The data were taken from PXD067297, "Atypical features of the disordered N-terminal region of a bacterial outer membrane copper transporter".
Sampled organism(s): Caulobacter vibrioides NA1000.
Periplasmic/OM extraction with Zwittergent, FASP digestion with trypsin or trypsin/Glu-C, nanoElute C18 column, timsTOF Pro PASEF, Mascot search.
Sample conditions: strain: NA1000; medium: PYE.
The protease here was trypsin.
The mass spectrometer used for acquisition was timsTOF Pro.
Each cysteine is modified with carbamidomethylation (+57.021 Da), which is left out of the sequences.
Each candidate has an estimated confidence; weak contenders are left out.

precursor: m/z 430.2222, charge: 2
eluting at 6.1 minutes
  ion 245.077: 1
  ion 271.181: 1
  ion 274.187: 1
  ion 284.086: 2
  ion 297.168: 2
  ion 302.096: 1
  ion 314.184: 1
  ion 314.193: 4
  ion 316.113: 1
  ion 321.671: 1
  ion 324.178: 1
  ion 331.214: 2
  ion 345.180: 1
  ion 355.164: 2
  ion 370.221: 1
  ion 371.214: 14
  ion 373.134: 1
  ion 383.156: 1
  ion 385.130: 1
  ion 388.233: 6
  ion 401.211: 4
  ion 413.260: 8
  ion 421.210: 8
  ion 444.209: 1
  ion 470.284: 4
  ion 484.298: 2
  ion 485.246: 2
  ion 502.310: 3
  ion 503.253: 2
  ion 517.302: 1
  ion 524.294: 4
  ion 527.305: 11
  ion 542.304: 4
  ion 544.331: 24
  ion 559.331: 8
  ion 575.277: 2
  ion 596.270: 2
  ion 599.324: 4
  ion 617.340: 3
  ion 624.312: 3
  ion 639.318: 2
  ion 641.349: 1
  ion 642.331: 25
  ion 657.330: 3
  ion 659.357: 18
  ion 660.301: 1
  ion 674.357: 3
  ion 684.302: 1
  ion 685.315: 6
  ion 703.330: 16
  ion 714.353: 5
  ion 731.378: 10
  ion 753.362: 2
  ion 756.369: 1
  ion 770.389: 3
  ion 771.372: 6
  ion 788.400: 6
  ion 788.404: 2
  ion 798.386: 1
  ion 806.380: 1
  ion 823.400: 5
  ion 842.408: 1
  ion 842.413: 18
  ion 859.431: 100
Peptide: AEDGVGRR
Est. probability: 99%
Next best: none found
Calculated mass: 858.4308 Da | Share of listed intensity explained: 58% | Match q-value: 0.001 | From protein: Protein-L-isoaspartate O-methyltransferase (CCNA_01378, A0A0H3C774) | Organism: Caulobacter vibrioides | Observed mass: 858.430 Da | Order not shown by the fragments: V5-R8
Peak identities: y5 (544.331), y6 (659.357), y7 (788.400), b3 (316.113), b4 (373.134), y2-NH3 (314.193), y3-NH3 (371.214), y4-NH3 (470.284), y5-NH3 (527.305), y6-H2O (641.349), y6-NH3 (642.331), y6-NH3²⁺ (321.671), y7-H2O (770.389), y7-NH3 (771.372), prec (859.431), int EDG-H2O (284.086), int EDG (302.096), int GVGR (370.221)